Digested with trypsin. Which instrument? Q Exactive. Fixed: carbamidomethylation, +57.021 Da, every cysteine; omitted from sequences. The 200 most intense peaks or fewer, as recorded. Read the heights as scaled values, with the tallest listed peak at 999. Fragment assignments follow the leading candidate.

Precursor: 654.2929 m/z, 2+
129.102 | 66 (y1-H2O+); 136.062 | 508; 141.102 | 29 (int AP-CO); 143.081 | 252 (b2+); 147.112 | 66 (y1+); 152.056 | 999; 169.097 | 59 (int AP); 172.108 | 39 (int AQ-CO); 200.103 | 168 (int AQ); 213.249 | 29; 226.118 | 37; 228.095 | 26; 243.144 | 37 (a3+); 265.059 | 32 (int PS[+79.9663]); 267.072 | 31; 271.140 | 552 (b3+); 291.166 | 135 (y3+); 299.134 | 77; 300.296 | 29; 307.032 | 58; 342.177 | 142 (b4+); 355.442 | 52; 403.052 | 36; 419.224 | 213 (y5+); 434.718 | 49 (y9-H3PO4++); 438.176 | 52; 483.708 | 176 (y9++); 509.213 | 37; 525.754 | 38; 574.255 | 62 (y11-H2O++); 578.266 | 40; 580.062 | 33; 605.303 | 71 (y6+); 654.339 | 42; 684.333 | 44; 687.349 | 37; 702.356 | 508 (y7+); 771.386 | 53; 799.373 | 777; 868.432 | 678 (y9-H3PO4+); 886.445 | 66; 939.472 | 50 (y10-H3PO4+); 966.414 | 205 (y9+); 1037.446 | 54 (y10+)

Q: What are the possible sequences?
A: AAQAPS[+79.9663]PWGASGK [confident, 99%]

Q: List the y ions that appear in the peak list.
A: y1, y3, y5, y6, y7, y9 and y10.

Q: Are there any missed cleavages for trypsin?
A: No.

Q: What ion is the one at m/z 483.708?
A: m/z 483.708 is assigned as y9++, that is, the last 9 residues (PSPWGASGK), charge 2+.